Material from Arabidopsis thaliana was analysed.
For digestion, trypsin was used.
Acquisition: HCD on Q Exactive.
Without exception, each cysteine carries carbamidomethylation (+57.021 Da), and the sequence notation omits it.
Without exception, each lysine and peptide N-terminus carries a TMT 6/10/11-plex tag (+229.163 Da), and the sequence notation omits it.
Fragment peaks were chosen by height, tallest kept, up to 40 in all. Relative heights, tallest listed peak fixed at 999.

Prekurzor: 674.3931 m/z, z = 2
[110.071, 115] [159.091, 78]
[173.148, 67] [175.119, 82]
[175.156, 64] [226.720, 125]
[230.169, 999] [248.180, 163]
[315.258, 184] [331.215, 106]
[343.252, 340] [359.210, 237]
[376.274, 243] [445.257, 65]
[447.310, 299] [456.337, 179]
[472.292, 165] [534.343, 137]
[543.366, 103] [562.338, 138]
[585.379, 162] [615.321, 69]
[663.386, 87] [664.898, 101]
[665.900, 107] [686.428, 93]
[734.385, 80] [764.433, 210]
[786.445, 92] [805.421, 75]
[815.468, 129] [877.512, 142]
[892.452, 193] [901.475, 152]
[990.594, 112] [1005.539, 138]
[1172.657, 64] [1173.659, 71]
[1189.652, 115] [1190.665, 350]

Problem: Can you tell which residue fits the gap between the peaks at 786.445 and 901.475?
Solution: The two peaks differ by 115.030; this matches aspartate (D), residue mass 115.027.

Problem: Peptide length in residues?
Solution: Number of residues: 9.

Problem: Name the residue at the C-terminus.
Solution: That is lysine (K).

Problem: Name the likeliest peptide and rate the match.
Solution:
  LISAGDDAK | confident

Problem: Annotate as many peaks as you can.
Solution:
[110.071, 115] [unassigned] [159.091, 78] [unassigned]
[173.148, 67] [unassigned] [175.119, 82] [unassigned]
[175.156, 64] [unassigned] [226.720, 125] [unassigned]
[230.169, 999] [cleaved tag] [248.180, 163] [unassigned]
[315.258, 184] [a_1] [331.215, 106] [unassigned]
[343.252, 340] [b_1] [359.210, 237] [unassigned]
[376.274, 243] [y_1] [445.257, 65] [unassigned]
[447.310, 299] [y_2] [456.337, 179] [b_2]
[472.292, 165] [unassigned] [534.343, 137] [unassigned]
[543.366, 103] [b_3] [562.338, 138] [y_3]
[585.379, 162] [unassigned] [615.321, 69] [unassigned]
[663.386, 87] [unassigned] [664.898, 101] [unassigned]
[665.900, 107] [unassigned] [686.428, 93] [unassigned]
[734.385, 80] [y_5] [764.433, 210] [unassigned]
[786.445, 92] [b_6] [805.421, 75] [y_6]
[815.468, 129] [unassigned] [877.512, 142] [unassigned]
[892.452, 193] [y_7] [901.475, 152] [b_7]
[990.594, 112] [unassigned] [1005.539, 138] [y_8]
[1172.657, 64] [unassigned] [1173.659, 71] [unassigned]
[1189.652, 115] [unassigned] [1190.665, 350] [unassigned]